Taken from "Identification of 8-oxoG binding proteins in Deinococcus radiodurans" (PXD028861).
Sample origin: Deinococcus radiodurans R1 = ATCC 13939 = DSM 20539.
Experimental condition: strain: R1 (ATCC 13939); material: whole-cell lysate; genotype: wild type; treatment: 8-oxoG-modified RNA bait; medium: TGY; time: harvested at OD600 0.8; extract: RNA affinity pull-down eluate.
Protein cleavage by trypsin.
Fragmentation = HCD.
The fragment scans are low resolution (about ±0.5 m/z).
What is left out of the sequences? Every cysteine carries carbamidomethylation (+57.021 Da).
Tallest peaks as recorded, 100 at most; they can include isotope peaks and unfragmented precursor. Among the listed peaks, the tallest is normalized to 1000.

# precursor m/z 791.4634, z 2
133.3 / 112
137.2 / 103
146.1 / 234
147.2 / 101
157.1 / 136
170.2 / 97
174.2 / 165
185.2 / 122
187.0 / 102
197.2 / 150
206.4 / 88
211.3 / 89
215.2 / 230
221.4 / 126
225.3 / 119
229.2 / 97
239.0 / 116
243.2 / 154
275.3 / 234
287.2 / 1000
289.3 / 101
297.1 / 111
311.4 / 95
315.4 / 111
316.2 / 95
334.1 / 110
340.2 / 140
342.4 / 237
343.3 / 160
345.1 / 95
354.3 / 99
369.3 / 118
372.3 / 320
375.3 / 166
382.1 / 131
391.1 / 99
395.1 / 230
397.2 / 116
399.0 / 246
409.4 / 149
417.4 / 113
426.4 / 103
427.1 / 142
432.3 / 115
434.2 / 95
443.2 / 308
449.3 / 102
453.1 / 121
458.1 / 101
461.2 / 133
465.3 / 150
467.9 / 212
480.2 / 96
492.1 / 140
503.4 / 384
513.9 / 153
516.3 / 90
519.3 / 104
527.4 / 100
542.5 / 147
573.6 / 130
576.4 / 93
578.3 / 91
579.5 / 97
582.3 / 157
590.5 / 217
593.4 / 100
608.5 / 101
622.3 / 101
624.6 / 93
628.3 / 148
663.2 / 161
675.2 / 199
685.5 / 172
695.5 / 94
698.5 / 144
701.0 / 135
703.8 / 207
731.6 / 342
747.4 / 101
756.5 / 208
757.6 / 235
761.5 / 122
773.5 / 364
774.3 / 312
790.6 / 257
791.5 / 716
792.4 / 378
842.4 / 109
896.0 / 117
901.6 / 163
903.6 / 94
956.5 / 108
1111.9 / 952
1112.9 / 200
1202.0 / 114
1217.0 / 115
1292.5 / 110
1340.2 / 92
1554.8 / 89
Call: ELEVPIVVLSQLSR
P(correct): 99%
PTMs: none; Theoretical neutral mass: 1580.9138 Da; Intensity explained: 19%; From protein: Replicative DNA helicase (DR_0549, Q9RWW6); Precursor neutral mass: 1580.912 Da; Order not shown by the fragments: E1-L2, P5-I6, L12-R14
Annotation: 215.2: a2 | 225.3: b2-H2O | 243.2: b2 | 354.3: b3-H2O | 372.3: b3 | 375.3: y3 | 503.4: y4 | 590.5: y5 | 703.8: y6 | 901.6: y8 | 1111.9: y10 | 1112.9: y10 M+1